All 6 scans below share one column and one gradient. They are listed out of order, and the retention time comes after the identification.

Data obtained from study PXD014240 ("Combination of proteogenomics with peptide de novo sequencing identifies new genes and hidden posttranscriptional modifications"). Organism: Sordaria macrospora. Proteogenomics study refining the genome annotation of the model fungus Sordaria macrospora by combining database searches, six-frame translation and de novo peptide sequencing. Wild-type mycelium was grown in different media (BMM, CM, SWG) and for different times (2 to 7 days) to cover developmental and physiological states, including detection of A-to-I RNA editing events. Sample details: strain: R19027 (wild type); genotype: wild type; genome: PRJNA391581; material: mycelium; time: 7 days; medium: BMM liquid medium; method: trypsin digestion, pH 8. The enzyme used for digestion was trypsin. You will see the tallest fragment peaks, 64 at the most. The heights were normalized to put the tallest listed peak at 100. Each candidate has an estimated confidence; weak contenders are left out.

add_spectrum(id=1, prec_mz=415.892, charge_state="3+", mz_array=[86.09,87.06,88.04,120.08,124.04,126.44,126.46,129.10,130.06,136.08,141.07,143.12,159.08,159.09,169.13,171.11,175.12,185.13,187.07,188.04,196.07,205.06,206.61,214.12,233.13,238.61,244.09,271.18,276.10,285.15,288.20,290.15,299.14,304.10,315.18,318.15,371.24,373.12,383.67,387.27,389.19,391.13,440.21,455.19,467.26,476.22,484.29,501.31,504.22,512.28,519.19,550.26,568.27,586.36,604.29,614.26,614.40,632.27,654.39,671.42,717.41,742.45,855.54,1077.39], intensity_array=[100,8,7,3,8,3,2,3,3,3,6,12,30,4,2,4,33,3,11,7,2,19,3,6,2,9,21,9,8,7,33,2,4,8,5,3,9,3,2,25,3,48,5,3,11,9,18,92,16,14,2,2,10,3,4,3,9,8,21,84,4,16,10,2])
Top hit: DAGM[Oxidation]IAGLNVLR (prob. 0.99)
Fragment ions: Imm-L/I = 86.09 | Imm-N = 87.06 | a1+ = 88.04 | int. GL-CO = 143.12 | a2+ = 159.08 | int. GL = 171.11 | y1+ = 175.12 | int. IA = 185.13 | b2+ = 187.07 | int. GM[Oxidation] = 205.06 | int. NV = 214.12 | b3+ = 244.09 | y2-NH3+ = 271.18 | int. AGM[Oxidation] = 276.10 | int. GLN = 285.15 | y2+ = 288.20 | int. GM[Oxidation]I = 318.15 | b4-H2O+ = 373.12 | y3+ = 387.27 | int. AGM[Oxidation]I = 389.19 | b4+ = 391.13 | b5-CH4SO+ = 440.21 | a5+ = 476.22 | y4-NH3+ = 484.29 | y4+ = 501.31 | b5+ = 504.22 | b7-CH4SO+ = 568.27 | b7-H2O+ = 614.26 | y5+ = 614.40 | b7+ = 632.27 | y6-NH3+ = 654.39 | y6+ = 671.42 | y7+ = 742.45 | y8+ = 855.54
RT (min): 60.5

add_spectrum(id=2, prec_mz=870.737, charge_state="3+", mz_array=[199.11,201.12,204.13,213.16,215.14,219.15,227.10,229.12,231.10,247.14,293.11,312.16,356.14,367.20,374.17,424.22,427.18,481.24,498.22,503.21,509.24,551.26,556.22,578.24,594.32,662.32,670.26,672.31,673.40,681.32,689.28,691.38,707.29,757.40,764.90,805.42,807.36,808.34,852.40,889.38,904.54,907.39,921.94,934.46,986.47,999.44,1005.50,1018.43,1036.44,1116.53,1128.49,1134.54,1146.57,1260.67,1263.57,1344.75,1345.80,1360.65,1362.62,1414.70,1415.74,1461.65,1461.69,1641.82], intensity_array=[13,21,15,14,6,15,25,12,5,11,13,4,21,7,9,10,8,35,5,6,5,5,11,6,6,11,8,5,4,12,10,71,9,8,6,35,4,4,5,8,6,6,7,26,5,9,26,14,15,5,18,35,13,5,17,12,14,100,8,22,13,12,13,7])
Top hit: EVYEGEVTELTPEEAENPLGGYGK (prob. 0.90)
Fragment ions: int. TP = 199.11 | a2+ = 201.12 | y2+ = 204.13 | int. LT = 215.14 | int. PE = 227.10 | b2+ = 229.12 | int. TE = 231.10 | int. YE = 293.11 | int. PEE = 356.14 | y3+ = 367.20 | b3-H2O+ = 374.17 | y4+ = 424.22 | int. PEEA = 427.18 | y5+ = 481.24 | b4-H2O+ = 503.21 | int. PEEAE = 556.22 | b5+ = 578.24 | y6+ = 594.32 | int. PEEAEN = 670.26 | y13-NH3++ = 672.31 | b6-H2O+ = 689.28 | y7+ = 691.38 | b6+ = 707.29 | y8+ = 805.42 | y16++ = 852.40 | b8-H2O+ = 889.38 | b8+ = 907.39 | y9+ = 934.46 | y10+ = 1005.50 | b9-H2O+ = 1018.43 | b9+ = 1036.44 | y11-H2O+ = 1116.53 | y11+ = 1134.54 | y12+ = 1263.57 | y13+ = 1360.65 | y14+ = 1461.69
RT (min): 69.0

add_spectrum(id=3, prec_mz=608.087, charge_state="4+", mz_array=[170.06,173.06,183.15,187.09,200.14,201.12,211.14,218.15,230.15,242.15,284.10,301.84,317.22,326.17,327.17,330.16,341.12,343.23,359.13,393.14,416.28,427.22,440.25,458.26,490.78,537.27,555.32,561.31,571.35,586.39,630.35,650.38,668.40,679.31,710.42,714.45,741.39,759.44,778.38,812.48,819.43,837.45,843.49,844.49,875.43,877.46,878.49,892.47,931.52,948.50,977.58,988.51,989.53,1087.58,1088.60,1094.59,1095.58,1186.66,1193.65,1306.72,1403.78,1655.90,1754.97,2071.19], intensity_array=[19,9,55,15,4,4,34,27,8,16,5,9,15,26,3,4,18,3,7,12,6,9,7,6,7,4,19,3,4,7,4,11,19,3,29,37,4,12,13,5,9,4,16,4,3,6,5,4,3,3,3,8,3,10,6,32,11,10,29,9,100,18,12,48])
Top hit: GDWPLDTKLPLVGGHEGAGIVVAK (prob. 0.99)
Fragment ions: b2+ = 173.06 | int. PL-CO = 183.15 | y2-H2O+ = 200.14 | y2-NH3+ = 201.12 | int. PL = 211.14 | y2+ = 218.15 | int. TK = 230.15 | int. AGI = 242.15 | y3+ = 317.22 | int. PLD = 326.17 | int. LDT = 330.16 | b3-H2O+ = 341.12 | int. TKL = 343.23 | b3+ = 359.13 | y4+ = 416.28 | int. PLDT = 427.22 | int. LDTK = 458.26 | y10++ = 490.78 | int. PLDTK = 555.32 | y6+ = 586.39 | int. PLDTKL = 668.40 | y8+ = 714.45 | y9+ = 843.49 | y12+ = 1094.59 | y23++ = 1186.66 | y13+ = 1193.65 | y15+ = 1403.78 | y21+ = 2071.19
RT (min): 68.0

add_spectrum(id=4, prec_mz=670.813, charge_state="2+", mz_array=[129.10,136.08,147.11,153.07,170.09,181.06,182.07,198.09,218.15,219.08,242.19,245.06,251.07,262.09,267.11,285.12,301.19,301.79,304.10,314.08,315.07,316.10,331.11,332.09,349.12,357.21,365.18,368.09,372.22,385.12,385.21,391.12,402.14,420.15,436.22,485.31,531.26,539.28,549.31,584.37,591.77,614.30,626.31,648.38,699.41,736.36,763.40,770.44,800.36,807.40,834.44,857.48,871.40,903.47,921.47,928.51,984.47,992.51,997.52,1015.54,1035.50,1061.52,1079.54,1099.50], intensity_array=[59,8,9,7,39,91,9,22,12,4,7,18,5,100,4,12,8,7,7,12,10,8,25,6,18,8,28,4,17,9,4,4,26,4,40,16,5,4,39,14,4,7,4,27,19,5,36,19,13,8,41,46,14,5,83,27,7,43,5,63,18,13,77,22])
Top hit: NM[Oxidation]SASADVLAM[Oxidation]AK (prob. 0.99)
Fragment ions: y1-H2O+ = 129.10 | y1+ = 147.11 | b2-CH4SO+ = 198.09 | y2+ = 218.15 | int. AM[Oxidation] = 219.08 | b2-NH3+ = 245.06 | b2+ = 262.09 | b3-CH4SO+ = 285.12 | y3-CH4SO+ = 301.19 | b3-H2O+ = 331.11 | b3-NH3+ = 332.09 | b3+ = 349.12 | y3+ = 365.18 | y4-CH4SO+ = 372.22 | b4-H2O+ = 402.14 | b4+ = 420.15 | y4+ = 436.22 | y5-CH4SO+ = 485.31 | y5+ = 549.31 | y6+ = 648.38 | y7-CH4SO+ = 699.41 | y7+ = 763.40 | y8-CH4SO+ = 770.44 | y8+ = 834.44 | y9-CH4SO+ = 857.48 | y9-H2O+ = 903.47 | y9+ = 921.47 | y10-CH4SO+ = 928.51 | y10+ = 992.51 | y11-CH4SO+ = 1015.54 | y11-H2O+ = 1061.52 | y11+ = 1079.54
Further peaks fit a co-eluting peptide: IKDLAGFM[Oxidation]TSNK (2+, m/z 670.85): b2+ = 242.19 | b3+ = 357.21 | y7+ = 800.36 | y8+ = 871.40 | y10+ = 1099.50
RT (min): 26.1

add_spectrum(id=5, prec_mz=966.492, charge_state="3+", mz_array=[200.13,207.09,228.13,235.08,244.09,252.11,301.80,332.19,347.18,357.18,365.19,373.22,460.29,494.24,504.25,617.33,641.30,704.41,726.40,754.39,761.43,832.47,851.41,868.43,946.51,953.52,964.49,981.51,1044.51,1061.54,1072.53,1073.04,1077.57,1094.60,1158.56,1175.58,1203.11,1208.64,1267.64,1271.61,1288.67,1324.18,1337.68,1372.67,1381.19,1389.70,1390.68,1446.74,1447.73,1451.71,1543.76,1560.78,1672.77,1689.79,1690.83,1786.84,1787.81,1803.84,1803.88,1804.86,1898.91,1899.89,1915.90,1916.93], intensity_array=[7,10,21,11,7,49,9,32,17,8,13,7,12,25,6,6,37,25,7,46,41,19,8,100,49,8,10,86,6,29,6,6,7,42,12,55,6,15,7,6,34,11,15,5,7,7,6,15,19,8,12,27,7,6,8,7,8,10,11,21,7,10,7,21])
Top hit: HNLEFINILNENGTLNDNAGPFKGQK (prob. 0.99)
Fragment ions: int. NL = 228.13 | b2-NH3+ = 235.08 | int. NE = 244.09 | b2+ = 252.11 | y3+ = 332.19 | b3-H2O+ = 347.18 | int. NLE = 357.18 | b3+ = 365.19 | int. PFK = 373.22 | y4+ = 460.29 | b4+ = 494.24 | int. NLEF = 504.25 | b5+ = 641.30 | y6+ = 704.41 | b6+ = 754.39 | y7+ = 761.43 | y8+ = 832.47 | b7-NH3+ = 851.41 | b7+ = 868.43 | y9+ = 946.51 | a8+ = 953.52 | b8-NH3+ = 964.49 | b8+ = 981.51 | y10-NH3+ = 1044.51 | y10+ = 1061.54 | b9-NH3+ = 1077.57 | b9+ = 1094.60 | y11-NH3+ = 1158.56 | y11+ = 1175.58 | b10+ = 1208.64 | y12+ = 1288.67 | b11+ = 1337.68 | y13-NH3+ = 1372.67 | y13+ = 1389.70 | y14+ = 1446.74 | y15-NH3+ = 1543.76 | y15+ = 1560.78 | y17-NH3+ = 1786.84 | y17+ = 1803.88 | y18+ = 1916.93
RT (min): 67.1

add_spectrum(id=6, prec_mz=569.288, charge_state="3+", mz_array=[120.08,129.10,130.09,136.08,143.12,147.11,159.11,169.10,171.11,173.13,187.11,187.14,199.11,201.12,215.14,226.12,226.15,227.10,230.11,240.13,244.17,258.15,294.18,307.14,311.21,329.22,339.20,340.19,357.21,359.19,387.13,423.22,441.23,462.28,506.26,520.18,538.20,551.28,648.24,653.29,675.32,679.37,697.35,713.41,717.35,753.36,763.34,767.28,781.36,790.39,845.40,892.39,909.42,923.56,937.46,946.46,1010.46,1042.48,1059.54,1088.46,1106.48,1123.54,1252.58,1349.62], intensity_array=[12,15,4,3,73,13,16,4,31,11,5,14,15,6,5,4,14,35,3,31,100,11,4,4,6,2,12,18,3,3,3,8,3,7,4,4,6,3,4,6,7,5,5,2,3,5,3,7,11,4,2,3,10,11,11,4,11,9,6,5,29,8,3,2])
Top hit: AVSVPELTQQM[Oxidation]FDPK (prob. 0.99)
Fragment ions: Imm-F = 120.08 | y1-H2O+ = 129.10 | y1-NH3+ = 130.09 | a2+ = 143.12 | y1+ = 147.11 | int. VS-CO = 159.11 | int. VS-H2O = 169.10 | b2+ = 171.11 | int. VS = 187.11 | int. LT-CO = 187.14 | int. PE-CO = 199.11 | int. LT = 215.14 | y2-H2O+ = 226.15 | int. PE = 227.10 | int. TQ = 230.11 | b3-H2O+ = 240.13 | y2+ = 244.17 | b3+ = 258.15 | a4+ = 329.22 | b4-H2O+ = 339.20 | int. PEL = 340.19 | b4+ = 357.21 | y3+ = 359.19 | int. PELT = 441.23 | y4+ = 506.26 | int. QM[Oxidation]FD = 538.20 | y5+ = 653.29 | y11++ = 675.32 | int. PELTQQ = 697.35 | y6-CH4SO+ = 717.35 | y6-H2O+ = 763.34 | y6+ = 781.36 | y7-NH3+ = 892.39 | y7+ = 909.42 | y8-CH4SO+ = 946.46 | y8+ = 1010.46 | y9+ = 1123.54 | y10+ = 1252.58
RT (min): 56.3